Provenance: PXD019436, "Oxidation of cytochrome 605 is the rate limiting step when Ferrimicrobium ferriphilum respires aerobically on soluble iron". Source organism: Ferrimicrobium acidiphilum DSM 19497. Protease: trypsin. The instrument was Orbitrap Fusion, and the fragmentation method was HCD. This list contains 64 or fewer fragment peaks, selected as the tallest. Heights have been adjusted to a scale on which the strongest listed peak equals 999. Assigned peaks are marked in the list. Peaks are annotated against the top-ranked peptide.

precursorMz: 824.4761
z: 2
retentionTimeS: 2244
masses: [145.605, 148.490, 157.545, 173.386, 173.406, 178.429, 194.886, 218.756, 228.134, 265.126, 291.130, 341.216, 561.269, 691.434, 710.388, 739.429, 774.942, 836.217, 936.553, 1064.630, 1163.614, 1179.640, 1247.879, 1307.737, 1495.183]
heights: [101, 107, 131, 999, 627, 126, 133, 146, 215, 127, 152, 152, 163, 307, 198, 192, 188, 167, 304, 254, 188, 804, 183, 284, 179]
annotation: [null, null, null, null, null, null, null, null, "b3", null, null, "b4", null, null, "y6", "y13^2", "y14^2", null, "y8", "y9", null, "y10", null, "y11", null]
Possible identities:
  VAGLKDQLLSSFTIR, probability 0.99
PTMs: none; Chemical formula: C74H126N20O22; Error: +1.3 ppm; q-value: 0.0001; Protein: Polyphosphate kinase (ppk, A0A0D8FYC9); Residues: 70-84; Observed mass: 1646.938 Da; Order taken from the database: S10-R15